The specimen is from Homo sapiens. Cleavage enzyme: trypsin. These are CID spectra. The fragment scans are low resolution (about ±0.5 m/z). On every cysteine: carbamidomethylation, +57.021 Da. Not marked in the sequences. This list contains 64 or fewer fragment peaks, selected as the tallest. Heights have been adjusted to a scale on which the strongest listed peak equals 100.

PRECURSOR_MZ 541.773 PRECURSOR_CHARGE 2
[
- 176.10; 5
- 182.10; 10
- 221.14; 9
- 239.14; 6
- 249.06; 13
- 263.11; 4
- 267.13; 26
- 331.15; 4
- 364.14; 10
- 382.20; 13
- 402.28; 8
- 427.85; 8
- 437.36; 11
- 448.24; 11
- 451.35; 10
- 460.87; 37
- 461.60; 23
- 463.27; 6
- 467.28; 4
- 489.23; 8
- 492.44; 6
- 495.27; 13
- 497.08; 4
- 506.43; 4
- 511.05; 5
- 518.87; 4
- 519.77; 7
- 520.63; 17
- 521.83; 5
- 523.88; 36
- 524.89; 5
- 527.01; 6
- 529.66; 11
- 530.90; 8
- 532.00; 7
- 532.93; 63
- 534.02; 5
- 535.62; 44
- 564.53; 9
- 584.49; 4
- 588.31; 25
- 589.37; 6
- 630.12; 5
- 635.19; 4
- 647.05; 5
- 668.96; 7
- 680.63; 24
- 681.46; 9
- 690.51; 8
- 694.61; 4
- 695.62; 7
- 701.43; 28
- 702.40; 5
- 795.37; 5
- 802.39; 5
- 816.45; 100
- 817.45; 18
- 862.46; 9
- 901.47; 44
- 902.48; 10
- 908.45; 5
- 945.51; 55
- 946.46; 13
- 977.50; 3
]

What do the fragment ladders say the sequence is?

Precursor m/z 541.773, charge 2+, neutral mass 1081.531 Da.

The y series goes from the C-terminus, and its starting value is water plus a proton (19.018):
y? 402.28: +383.26 = unidentified residues
y? 588.31: +186.03 = W
y? 701.43: +113.12 = L/I
y? 816.45: +115.02 = D
y? 945.51: +129.06 = E
Interval from the last y ion to the full peptide (MH+): 137.03 = H

Beginning at a proton (1.007), read the b ions from the N-terminus:
b2 267.13: +266.12 = a gap that could be E + H
b3 382.20: +115.07 = D
b4 495.27: +113.07 = L/I
b6 795.37: +300.10 = a gap that could be H + Y, or N + W
b7 908.45: +113.08 = L/I
How far from the last b ion to MH+ minus water? 156.08 = R

From b 795.37, y 402.28 and the neutral mass: 114.10 = N

For the matched peptide, HEDIWNIR, the calculated mass is 1081.530 Da. The ladders do not distinguish L from I.

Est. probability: 99%
Peak labels:
402.28 → y3+
588.31 → y4+
701.43 → y5+
816.45 → y6+
945.51 → y7+
267.13 → b2+
382.20 → b3+
495.27 → b4+
795.37 → b6+
908.45 → b7+
249.06 → b2-H2O+
364.14 → b3-H2O+
239.14 → a2+
467.28 → a4+
532.93 → precursor-H2O++
589.37 → y4+ iso1
702.40 → y5+ iso1
817.45 → y6+ iso1
946.46 → y7+ iso1